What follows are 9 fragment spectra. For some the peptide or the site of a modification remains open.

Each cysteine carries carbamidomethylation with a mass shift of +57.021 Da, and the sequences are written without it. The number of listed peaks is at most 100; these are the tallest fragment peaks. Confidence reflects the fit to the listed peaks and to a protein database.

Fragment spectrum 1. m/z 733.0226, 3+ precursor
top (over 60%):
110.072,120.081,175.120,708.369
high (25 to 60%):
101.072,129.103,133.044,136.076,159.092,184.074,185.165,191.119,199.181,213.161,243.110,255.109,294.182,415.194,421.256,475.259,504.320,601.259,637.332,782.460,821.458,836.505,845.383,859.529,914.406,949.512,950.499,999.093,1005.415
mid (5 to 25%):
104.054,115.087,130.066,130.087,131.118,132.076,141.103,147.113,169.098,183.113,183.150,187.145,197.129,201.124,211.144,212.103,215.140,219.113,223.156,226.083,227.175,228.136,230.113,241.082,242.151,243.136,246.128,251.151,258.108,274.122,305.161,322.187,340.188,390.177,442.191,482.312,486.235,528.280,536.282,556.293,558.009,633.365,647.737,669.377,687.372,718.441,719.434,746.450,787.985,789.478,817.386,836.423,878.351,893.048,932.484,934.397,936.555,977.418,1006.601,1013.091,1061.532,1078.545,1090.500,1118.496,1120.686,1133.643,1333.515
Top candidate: DRDVDMLCLQEIATDVFR via the M+1 peak
Confidence: 99%
Chemical formula: C92H150N26O32S2
Explained intensity: 36%
Backbone bonds with an ion: 13 of 17
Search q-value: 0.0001
From protein: CCR4-Not complex 3'-5'-exoribonuclease subunit Ccr4 (ccr4, Q9C2R2)
Position in protein: 436-453
Observed mass: 2196.046 Da (M+1 peak)
Fragment matches:
175.12: y1
322.19: y2
421.26: y3
536.28: y4
637.33: y5
708.37: y6
821.46: y7
950.50: y8
1078.55: y9
486.24: b4
601.26: b5
845.38: b7
1005.42: b8
1118.50: b9
305.16: y2-NH3
932.48: y8-H2O
1061.53: y9-NH3
255.11: b2-NH3
817.39: a7
977.42: a8
1090.50: a9
101.07: Imm-Q
104.05: Imm-M
120.08: Imm-F
133.04: Imm-C(cam)

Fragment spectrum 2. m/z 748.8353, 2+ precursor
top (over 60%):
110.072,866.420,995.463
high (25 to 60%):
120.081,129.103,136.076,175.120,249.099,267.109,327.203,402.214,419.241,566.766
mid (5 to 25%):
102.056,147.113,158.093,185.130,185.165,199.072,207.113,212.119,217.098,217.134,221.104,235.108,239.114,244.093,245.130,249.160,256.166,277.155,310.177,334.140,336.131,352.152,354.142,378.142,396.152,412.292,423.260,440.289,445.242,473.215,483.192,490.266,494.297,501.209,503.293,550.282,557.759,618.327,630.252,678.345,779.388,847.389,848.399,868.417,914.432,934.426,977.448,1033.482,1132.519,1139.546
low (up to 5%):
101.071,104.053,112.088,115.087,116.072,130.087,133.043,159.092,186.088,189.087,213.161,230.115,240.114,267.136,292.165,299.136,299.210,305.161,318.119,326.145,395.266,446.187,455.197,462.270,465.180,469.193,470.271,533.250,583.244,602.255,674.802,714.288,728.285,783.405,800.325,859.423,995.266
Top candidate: FSEHESTQMPFR via the M+1 peak
Confidence: 99%
Chemical formula: C65H94N18O21S
Explained intensity: 64%
Backbone bonds with an ion: 10 of 11
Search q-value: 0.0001
From protein: DUF431 domain-containing protein (NCU04317, Q1K721)
Position in protein: 165-176
Observed mass: 1495.656 Da (M+1 peak)
Fragment matches:
175.12: y1
419.24: y3
550.28: y4
678.35: y5
779.39: y6
866.42: y7
995.46: y8
1132.52: y9
566.77: y9++
674.80: y11++
235.11: b2
501.21: b4
630.25: b5
158.09: y1-NH3
305.16: y2-NH3
402.21: y3-NH3
533.25: y4-NH3
977.45: y8-H2O
557.76: y9-H2O++
217.10: b2-H2O
800.33: b7-H2O
207.11: a2
473.22: a4
602.26: a5
189.09: ST internal
217.13: PF-CO internal
230.12: TQ internal
239.11: EH-CO internal
245.13: PF internal
249.10: EH-H2O internal
267.11: EH internal
336.13: SEH-H2O internal
354.14: SEH internal
378.14: EHE-H2O internal
396.15: EHE internal
446.19: ESTQ internal
101.07: Imm-Q
102.06: Imm-E
104.05: Imm-M
110.07: Imm-H
112.09: Imm-R-NH3
120.08: Imm-F

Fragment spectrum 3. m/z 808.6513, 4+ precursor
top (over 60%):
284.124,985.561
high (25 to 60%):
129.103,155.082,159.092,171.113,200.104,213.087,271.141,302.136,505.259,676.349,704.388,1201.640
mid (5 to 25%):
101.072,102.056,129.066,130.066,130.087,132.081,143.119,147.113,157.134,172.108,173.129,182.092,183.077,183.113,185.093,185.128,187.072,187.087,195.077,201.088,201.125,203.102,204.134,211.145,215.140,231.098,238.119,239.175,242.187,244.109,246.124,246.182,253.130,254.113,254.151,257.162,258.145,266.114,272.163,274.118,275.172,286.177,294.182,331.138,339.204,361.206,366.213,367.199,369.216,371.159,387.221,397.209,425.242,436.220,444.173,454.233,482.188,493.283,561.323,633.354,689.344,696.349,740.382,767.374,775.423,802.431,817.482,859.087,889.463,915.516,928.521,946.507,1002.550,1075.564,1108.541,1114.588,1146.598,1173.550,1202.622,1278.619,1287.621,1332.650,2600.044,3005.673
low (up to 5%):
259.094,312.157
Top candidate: QAALSWGATEGQAELKDEQAAEEIAKTEQK via the M+1 peak
Confidence: 90%
Chemical formula: C137H220N38O52
Explained intensity: 45%
Backbone bonds with an ion: 13 of 29
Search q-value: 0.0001
From protein: Hyaluronan/mRNA-binding protein domain-containing protein (NCU00225, Q7RZY6)
Position in protein: 126-155
Observed mass: 3230.576 Da (M+1 peak)
Fragment matches:
147.11: y1
275.17: y2
505.26: y4
253.13: y4++
633.35: y5
704.39: y6
817.48: y7
946.51: y8
1075.56: y9
1146.60: y10
1108.54: y20++
1287.62: y24++
200.10: b2
271.14: b3
129.10: y1-H2O
130.09: y1-NH3
257.16: y2-H2O
258.15: y2-NH3
928.52: y8-H2O
1278.62: y24-H2O++
182.09: b2-H2O
183.08: b2-NH3
254.11: b3-NH3
366.21: b4-H2O
367.20: b4-NH3
454.23: b5-NH3
696.35: b7-H2O
767.37: b8-H2O
101.07: a1
172.11: a2
284.12: ATE-H2O internal
302.14: ATE internal
331.14: SWG internal
444.17: DEQA internal
102.06: Imm-E
159.09: Imm-W

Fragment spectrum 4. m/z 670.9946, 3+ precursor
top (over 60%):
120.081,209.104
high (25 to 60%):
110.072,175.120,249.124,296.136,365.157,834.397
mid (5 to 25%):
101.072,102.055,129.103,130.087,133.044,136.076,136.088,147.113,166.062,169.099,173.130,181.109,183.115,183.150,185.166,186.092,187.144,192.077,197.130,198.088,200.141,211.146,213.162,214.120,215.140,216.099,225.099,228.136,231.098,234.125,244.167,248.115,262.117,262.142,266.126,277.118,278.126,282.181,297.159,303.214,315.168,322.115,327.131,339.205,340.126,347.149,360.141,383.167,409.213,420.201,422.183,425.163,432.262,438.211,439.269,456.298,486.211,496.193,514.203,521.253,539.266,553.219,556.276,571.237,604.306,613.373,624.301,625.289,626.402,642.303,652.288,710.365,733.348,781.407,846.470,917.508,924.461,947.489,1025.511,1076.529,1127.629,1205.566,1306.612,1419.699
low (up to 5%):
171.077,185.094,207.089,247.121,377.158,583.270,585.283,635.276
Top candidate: FENTVITEEITEGDEKR via the M+1 peak
Confidence: 95%
Chemical formula: C85H136N22O34
Explained intensity: 28%
Backbone bonds with an ion: 12 of 16
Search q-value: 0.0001
From protein: Acetyl-CoA carboxylase (NCU08535, Q7SBL5)
Position in protein: 1694-1710
Observed mass: 2009.962 Da (M+1 peak)
Fragment matches:
175.12: y1
303.21: y2
432.26: y3
604.31: y5
733.35: y6
834.40: y7
947.49: y8
1076.53: y9
1205.57: y10
1306.61: y11
1419.70: y12
277.12: b2
249.12: a2
297.16: NTV-H2O internal
315.17: NTV internal
360.14: TEE internal
102.06: Imm-E
120.08: Imm-F

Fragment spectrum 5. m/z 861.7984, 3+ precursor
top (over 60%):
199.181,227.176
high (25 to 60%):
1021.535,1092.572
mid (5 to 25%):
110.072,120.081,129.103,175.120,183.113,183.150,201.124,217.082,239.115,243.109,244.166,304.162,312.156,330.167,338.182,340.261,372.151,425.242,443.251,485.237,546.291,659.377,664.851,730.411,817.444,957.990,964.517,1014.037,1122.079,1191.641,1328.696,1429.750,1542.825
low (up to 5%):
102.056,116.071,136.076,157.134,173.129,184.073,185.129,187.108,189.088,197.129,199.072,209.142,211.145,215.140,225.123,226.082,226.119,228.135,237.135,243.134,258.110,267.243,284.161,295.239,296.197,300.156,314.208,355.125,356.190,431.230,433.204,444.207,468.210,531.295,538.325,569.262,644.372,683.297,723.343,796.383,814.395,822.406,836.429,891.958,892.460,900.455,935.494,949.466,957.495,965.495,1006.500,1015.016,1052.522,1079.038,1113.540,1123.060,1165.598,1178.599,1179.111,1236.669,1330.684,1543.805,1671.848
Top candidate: LLLSELNQEITHVAGFSALLEER via the M+1 peak
Confidence: 99%
Chemical formula: C115H188N30O37
Explained intensity: 84%
Backbone bonds with an ion: 20 of 22
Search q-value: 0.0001
From protein: NAD-binding Rossmann fold oxidoreductase (NCU09794, Q7S5Z9)
Position in protein: 215-237
Observed mass: 2582.373 Da (M+1 peak)
Fragment matches:
175.12: y1
304.16: y2
433.20: y3
546.29: y4
659.38: y5
730.41: y6
817.44: y7
964.52: y8
1021.54: y9
1092.57: y10
1191.64: y11
1328.70: y12
664.85: y12++
1429.75: y13
1542.83: y14
1671.85: y15
836.43: y15++
900.46: y16++
957.50: y17++
1014.04: y18++
1122.08: y20++
1178.60: y21++
227.18: b2
340.26: b3
891.96: y16-NH3++
1113.54: y20-NH3++
538.33: b5-H2O
1236.67: b11-H2O
199.18: a2
157.13: AL-CO internal
173.13: LS-CO internal
183.11: LS-H2O internal
185.13: AL internal
189.09: SE-CO internal
197.13: IT-H2O internal
199.07: SE-H2O internal
201.12: LS internal
209.14: HV-CO internal
215.14: IT internal
217.08: SE internal
225.12: EL-H2O internal
228.14: LN internal
237.14: HV internal
239.12: TH internal
243.11: NQ internal
243.13: EL internal
258.11: QE internal
296.20: LLS-H2O internal
312.16: LSE-H2O internal
314.21: LLS internal
330.17: LSE internal
338.18: THV internal
372.15: NQE internal
443.25: LLSE internal
444.21: SELN internal
485.24: ELNQ internal
102.06: Imm-E
110.07: Imm-H
120.08: Imm-F
892.46: y16-NH3++ isotope
957.99: y17++ isotope
1179.11: y21++ isotope

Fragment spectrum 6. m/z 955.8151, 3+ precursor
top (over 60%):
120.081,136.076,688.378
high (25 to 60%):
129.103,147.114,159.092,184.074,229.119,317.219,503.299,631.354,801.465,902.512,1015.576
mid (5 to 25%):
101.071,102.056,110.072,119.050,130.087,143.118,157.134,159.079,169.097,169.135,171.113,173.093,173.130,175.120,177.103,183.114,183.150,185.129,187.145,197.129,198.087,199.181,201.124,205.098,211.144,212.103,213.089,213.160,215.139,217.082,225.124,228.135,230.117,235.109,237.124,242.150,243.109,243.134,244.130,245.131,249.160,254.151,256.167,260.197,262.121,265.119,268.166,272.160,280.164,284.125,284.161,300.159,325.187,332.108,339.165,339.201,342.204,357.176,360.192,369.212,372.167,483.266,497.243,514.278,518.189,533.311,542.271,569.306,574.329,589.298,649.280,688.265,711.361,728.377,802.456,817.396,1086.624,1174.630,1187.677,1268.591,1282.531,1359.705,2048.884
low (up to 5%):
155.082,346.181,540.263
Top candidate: GFTDDLCYGTGITYLTALTIGGAWGLK via the M+1 peak
Confidence: 99%
Chemical formula: C131H198N30O40S
Explained intensity: 64%
Backbone bonds with an ion: 14 of 26
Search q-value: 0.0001
From protein: Mitochondrial import inner membrane translocase subunit tim23 (tim23, U9W395)
Position in protein: 102-128
Observed mass: 2864.423 Da (M+1 peak)
Fragment matches:
147.11: y1
260.20: y2
317.22: y3
503.30: y4
574.33: y5
631.35: y6
688.38: y7
801.47: y8
902.51: y9
1015.58: y10
1086.62: y11
1187.68: y12
205.10: b2
649.28: b6
129.10: y1-H2O
130.09: y1-NH3
518.19: b5-H2O
1282.53: b12-H2O
177.10: a2
143.12: GI-CO internal
155.08: TA-H2O internal
157.13: AL-CO internal
171.11: GI internal
173.09: TA internal
185.13: AL internal
187.15: IT-CO internal
197.13: IT-H2O internal
201.12: DL-CO internal
215.14: IT internal
217.08: TD internal
228.14: IGG internal
229.12: DL internal
237.12: TY-CO internal
254.15: TGI-H2O internal
265.12: TY internal
272.16: TGI internal
332.11: TDD internal
372.17: GGAW internal
120.08: Imm-F
136.08: Imm-Y
159.09: Imm-W

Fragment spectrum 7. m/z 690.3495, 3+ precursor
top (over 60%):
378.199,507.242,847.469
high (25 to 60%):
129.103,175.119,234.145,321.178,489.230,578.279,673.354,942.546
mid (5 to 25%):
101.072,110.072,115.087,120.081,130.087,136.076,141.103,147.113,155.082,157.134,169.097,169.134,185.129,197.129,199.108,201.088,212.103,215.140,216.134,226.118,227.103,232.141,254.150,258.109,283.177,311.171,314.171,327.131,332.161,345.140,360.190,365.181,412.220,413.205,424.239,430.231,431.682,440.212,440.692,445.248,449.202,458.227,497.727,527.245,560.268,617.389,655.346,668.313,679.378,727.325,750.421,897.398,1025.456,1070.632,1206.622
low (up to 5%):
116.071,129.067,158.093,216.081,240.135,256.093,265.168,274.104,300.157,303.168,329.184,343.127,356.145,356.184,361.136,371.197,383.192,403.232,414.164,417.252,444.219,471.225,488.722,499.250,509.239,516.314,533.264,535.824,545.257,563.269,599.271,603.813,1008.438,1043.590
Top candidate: GAPEEKDPSNPVPAYLLDR via the M+1 peak
Confidence: 99%
Chemical formula: C91H142N24O31
Explained intensity: 20%
Backbone bonds with an ion: 10 of 18
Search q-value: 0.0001
From protein: Ribosome biogenesis protein nsa2 (rbg-52, Q7SGE1)
Position in protein: 75-93
Observed mass: 2068.027 Da (M+1 peak)
Fragment matches:
175.12: y1
403.23: y3
516.31: y4
679.38: y5
750.42: y6
847.47: y7
424.24: y7++
1043.59: y9
129.07: b2
226.12: b3
727.33: b7
1025.46: b10
158.09: y1-NH3
1008.44: b10-NH3
101.07: a2
136.08: Imm-Y

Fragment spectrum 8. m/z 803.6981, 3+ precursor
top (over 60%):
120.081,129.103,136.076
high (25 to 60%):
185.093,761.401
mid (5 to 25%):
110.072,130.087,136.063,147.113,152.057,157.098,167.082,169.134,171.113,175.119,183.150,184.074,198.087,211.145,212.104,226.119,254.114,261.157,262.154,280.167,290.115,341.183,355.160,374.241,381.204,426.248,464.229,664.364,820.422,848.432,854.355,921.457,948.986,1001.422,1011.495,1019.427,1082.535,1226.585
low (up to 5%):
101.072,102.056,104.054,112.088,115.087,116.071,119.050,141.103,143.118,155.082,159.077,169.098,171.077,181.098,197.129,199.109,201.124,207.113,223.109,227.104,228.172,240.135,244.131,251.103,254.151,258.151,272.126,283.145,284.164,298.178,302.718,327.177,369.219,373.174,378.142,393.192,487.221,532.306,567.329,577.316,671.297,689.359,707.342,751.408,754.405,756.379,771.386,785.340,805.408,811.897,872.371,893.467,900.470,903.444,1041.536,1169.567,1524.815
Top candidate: RTS[Phospho]VFGGSFYGSAYSPSIAMSR via the M+1 peak
Confidence: 75%
Runners-up: RT[Phospho]SVFGGSFYGSAYSPSIAMSR via the M+1 peak 20%
From protein: Btz domain-containing protein (NCU04270, Q7RVU7)
Position in protein: 396-417
Observed mass: 2408.072 Da (M+1 peak)
Fragment matches for the first candidate:
175.12: y1
262.15: y2
393.19: y3
464.23: y4
577.32: y5
761.40: y7
381.20: y7++
848.43: y8
1011.50: y9
1082.54: y10
1169.57: y11
1226.59: y12
671.30: b5
785.34: b7
872.37: b8
1019.43: b9
327.18: b3-H3PO4
426.25: b4-H3PO4
854.36: b8-H2O
921.46: b9-H3PO4
1001.42: b9-H2O
157.10: SP-CO internal
159.08: SA internal
167.08: SP-H2O internal
185.09: SP internal
201.12: SI internal
223.11: YS-CO internal
251.10: YS internal
254.11: SPS-H2O internal
272.13: SPS internal
280.17: PSI-H2O internal
298.18: PSI internal
104.05: Imm-M
112.09: Imm-R-NH3
120.08: Imm-F
136.08: Imm-Y

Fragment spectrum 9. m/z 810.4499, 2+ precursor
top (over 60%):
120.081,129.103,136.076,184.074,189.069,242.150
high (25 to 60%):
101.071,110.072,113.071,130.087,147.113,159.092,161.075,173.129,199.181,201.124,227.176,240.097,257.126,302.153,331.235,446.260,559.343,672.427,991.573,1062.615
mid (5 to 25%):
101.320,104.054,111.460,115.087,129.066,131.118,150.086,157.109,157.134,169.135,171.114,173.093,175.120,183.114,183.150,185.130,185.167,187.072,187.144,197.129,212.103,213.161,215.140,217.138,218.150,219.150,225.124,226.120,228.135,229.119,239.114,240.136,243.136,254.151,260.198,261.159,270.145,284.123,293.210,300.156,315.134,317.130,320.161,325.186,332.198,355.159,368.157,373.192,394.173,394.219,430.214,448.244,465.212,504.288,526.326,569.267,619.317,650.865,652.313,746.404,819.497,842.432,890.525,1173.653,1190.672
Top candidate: GMIQQATAFLLDALK
Confidence: 99%
Chemical formula: C73H122N18O21S
Precursor mass error: +6.2 ppm
Explained intensity: 42%
Backbone bonds with an ion: 13 of 14
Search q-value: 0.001
From protein: Clathrin heavy chain (NCU02510, Q7SHV2)
Position in protein: 561-575
Observed mass: 1618.885 Da
Fragment matches:
147.11: y1
260.20: y2
331.24: y3
446.26: y4
559.34: y5
672.43: y6
819.50: y7
890.53: y8
991.57: y9
1062.62: y10
1190.67: y11
189.07: b2
302.15: b3
430.21: b4
129.10: y1-H2O
130.09: y1-NH3
1173.65: y11-NH3
650.87: y12-H2O++
161.08: a2
300.16: LDA internal
320.16: TAF internal
332.20: AFL internal
373.19: MIQ internal
101.07: Imm-Q
104.05: Imm-M
120.08: Imm-F

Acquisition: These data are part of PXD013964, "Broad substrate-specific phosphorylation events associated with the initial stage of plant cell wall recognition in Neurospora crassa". Sample: Neurospora crassa. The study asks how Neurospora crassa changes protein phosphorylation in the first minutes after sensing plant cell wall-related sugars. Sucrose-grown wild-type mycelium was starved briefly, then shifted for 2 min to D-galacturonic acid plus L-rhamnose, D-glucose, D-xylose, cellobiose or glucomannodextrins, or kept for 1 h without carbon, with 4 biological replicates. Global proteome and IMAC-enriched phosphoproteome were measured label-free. Proteolysis was carried out with trypsin. Instrument = Q Exactive.